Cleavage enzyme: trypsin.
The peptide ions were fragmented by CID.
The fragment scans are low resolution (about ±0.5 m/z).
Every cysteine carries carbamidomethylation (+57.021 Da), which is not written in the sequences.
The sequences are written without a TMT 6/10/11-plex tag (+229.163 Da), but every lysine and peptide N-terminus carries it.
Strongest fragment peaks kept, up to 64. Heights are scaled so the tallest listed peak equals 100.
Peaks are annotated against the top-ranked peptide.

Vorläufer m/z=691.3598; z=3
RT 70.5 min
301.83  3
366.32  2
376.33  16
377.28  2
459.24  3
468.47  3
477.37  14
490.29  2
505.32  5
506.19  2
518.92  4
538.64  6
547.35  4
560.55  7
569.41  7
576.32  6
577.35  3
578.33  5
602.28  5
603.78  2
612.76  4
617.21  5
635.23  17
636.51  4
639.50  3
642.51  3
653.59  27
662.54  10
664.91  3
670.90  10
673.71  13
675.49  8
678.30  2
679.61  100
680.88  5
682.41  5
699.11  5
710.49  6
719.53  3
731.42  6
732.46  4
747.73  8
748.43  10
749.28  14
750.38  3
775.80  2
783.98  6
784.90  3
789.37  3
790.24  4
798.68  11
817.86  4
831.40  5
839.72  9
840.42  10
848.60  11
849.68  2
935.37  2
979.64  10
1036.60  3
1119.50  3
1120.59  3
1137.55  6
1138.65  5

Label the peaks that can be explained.
376.33 [y1 +K], 477.37 [y2 +T], 578.33 [y3 +T], 635.23 [y4 +G], 749.28 [y5 +N], 547.35 [y8(2+) +GTW], 979.64 [b6], 1137.55 [b8 +GT], 798.68 [b12(2+)], 731.42 [y5-H2O], 653.59 [b9-H2O(2+)], 662.54 [b9(2+) or b4], 839.72 [y13-H2O(2+) or b13-H2O(2+)], 848.60 [y13(2+) or b5], 750.38 [y5 M+1], 1138.65 [b8 M+1]

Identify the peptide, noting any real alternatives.
FGEVWMGTWNGTTK (confidence 99%)

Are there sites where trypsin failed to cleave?
No, none.

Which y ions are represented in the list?
y1, y2, y3, y4, y5 and y8.

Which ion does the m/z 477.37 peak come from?
The peak at m/z 477.37 is y2: the last 2 residues (TK), charge 1+.

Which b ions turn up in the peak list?
b6, b8 and b12.